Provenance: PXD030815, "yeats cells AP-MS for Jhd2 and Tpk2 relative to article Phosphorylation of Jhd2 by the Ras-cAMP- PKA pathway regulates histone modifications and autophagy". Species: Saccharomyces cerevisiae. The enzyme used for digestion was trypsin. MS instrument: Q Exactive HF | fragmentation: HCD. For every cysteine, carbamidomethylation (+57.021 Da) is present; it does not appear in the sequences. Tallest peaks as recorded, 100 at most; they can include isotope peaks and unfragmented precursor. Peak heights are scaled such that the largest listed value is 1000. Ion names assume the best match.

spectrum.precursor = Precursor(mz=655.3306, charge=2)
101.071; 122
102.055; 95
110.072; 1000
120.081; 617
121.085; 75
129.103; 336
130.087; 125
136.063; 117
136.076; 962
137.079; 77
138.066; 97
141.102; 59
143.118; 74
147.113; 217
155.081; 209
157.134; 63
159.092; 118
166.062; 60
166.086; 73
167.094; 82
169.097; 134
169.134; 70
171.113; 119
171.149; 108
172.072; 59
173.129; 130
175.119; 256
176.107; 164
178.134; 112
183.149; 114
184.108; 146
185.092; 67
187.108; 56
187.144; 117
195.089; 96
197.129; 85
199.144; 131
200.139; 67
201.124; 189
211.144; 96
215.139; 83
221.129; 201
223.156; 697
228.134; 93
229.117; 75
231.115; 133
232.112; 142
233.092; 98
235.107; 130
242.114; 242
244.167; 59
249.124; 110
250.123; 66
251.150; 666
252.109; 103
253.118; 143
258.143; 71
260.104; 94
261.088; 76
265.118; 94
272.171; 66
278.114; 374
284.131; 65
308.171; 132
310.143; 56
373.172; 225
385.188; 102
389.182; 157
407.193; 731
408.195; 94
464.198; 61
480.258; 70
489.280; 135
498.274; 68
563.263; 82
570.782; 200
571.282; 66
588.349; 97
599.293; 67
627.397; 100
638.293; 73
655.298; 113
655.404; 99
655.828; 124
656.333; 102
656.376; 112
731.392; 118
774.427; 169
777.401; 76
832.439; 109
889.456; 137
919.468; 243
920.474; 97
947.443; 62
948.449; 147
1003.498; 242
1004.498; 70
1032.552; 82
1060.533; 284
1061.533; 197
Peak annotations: immonium Y at 136.076, b2 at 278.114, y1 at 175.119, y9 at 919.468, y7 at 731.392, y8 at 832.439, y9 isotope at 920.474, b2-H2O at 260.104, y10 at 1032.552, immonium Y isotope at 137.079, b2-NH3 at 261.088, y2 at 272.171
Putative peptide: YNISTGASIMPR
ID confidence: firm, 99%
Modified residues: none
Molecular formula: C56H92N16O18S
Intensity explained: 16%
Protein: Sister chromatid cohesion protein PDS5 (PDS5, Q04264)
Protein positions: 616-627
Organism: Saccharomyces cerevisiae